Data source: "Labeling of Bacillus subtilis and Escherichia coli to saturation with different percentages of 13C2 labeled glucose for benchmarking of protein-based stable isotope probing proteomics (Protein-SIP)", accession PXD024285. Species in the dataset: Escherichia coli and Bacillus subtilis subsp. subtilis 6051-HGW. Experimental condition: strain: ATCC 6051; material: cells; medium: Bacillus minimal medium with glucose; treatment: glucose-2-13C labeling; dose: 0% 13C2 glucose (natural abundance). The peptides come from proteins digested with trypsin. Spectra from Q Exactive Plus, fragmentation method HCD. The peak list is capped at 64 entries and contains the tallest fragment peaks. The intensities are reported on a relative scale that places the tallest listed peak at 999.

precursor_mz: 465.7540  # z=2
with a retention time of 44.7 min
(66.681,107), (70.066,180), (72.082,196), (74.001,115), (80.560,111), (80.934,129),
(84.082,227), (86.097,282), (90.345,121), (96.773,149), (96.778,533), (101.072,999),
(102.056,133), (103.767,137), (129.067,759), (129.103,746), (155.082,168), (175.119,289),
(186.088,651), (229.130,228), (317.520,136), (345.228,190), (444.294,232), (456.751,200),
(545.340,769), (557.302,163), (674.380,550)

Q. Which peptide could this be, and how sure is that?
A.
#1 GAGAETVGLR, probability 99%

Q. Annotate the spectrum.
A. 175.119 (y1 +R) | 345.228 (y3 +GL) | 444.294 (y4 +V) | 545.340 (y5 +T) | 674.380 (y6 +E) | 129.067 (b2 +GA) | 186.088 (b3 +G) | 101.072 (a2) | 456.751 (parent-H2O++) | 72.082 (imm(V)) | 86.097 (imm(L/I)) | 102.056 (imm(E))

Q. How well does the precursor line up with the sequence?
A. The calculated m/z comes out at 465.7538, for an error of +0.4 ppm.

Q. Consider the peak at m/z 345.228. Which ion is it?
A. m/z 345.228 is due to y3, that is, the last 3 residues (GLR), charge 1+.

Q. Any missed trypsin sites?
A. Zero missed sites.

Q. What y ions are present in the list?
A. y1, y3, y4, y5 and y6.